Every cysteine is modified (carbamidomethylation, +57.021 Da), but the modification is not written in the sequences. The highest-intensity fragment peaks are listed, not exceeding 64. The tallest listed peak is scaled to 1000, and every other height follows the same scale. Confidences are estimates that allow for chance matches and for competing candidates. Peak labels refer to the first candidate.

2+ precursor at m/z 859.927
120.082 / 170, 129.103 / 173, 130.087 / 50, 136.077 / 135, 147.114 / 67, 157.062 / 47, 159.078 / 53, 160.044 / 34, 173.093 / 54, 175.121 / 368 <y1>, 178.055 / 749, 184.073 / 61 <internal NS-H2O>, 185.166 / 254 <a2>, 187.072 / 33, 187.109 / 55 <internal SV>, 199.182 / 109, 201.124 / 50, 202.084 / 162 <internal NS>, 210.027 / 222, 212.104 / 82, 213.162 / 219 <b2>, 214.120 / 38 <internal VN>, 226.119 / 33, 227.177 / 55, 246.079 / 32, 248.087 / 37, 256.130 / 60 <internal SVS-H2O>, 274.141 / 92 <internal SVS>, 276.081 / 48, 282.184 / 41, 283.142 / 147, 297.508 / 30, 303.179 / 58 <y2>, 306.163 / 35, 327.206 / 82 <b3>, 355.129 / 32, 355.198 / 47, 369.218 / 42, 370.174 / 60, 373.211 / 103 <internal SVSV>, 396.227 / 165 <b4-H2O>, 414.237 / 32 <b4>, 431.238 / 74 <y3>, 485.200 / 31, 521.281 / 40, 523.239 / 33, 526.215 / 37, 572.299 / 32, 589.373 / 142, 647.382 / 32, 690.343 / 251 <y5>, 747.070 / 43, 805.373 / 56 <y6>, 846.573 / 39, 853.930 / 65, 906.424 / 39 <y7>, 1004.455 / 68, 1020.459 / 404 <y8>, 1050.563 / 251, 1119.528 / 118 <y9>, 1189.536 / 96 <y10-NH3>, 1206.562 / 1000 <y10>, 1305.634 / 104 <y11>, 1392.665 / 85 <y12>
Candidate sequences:
1. LVNSVSVNTDCVQQR 0.99
Molecular formula: C69H119N23O26S; Theoretical neutral mass: 1717.8417 Da; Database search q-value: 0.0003; Protein: NEDD4-binding protein 2 (N4BP2, Q86UW6); Residues: 827-841; Species: Homo sapiens; Stretches of unproven order: L1-V2, C11-V12

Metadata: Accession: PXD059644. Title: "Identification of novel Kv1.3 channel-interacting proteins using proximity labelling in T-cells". This one is from Homo sapiens. Proximity-labelling proteomics to find proteins interacting with the Kv1.3 potassium channel in Jurkat T cells. TurboID was fused to the N or C terminus of Kv1.3, or to a C-terminal fusion lacking the PDZ-binding motif, and stably expressed. Biotinylated proteins (streptavidin pull-down) and whole-cell proteomes were compared with untransduced control cells (n=3 per group). Sample details: strain: Jurkat clone E6-1; material: cells; medium: RPMI-1640 with 10% FBS. The protease here was trypsin. The instrument in this experiment was Q Exactive. Multiply charged fragments may be listed at their singly charged m/z, since the data were charge-deconvoluted.